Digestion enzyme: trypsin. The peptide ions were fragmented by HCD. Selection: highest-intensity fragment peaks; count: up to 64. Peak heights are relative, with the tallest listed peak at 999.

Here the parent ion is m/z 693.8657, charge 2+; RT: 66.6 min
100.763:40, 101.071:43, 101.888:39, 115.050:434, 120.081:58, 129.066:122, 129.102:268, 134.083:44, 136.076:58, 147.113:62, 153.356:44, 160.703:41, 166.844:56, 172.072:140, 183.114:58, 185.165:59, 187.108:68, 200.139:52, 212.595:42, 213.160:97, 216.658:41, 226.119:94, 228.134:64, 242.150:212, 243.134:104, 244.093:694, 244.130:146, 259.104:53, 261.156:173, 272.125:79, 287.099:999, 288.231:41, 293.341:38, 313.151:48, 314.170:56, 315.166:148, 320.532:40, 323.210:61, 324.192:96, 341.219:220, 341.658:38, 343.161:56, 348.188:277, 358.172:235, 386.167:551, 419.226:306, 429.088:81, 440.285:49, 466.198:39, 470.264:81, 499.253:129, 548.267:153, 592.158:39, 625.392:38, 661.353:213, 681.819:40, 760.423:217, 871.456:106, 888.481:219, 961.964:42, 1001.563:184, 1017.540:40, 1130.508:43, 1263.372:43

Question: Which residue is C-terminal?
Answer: K = lysine.

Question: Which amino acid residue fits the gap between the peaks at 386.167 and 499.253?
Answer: Subtraction gives 113.086, which matches the residue mass of leucine or isoleucine (L/I) (113.084).

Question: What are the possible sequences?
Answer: [+43.0058]-AGDVIQVLEASNK
Probability correct: 0.99

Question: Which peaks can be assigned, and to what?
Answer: 101.071 immonium Q, 115.050 b1, 129.102 y1-H2O, 147.113 y1, 172.072 b2, 185.165 internal-VI-CO, 200.139 internal-QV-CO, 213.160 internal-VI, 228.134 internal-QV, 242.150 internal-IQ, 243.134 internal-LE, 244.130 y2-NH3, 259.104 a3, 261.156 y2, 272.125 internal-GDV, 287.099 b3, 314.170 internal-LEA, 341.219 internal-VIQ, 348.188 y3, 358.172 a4, 386.167 b4, 419.226 y4, 440.285 internal-VIQV, 470.264 internal-QVLE, 499.253 b5, 548.267 y5, 661.353 y6, 760.423 y7, 871.456 y8-NH3, 888.481 y8, 1001.563 y9

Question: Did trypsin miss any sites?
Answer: None present.

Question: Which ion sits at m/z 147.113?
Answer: m/z 147.113 is assigned as y1, that is, the last residue (K), charge 1+.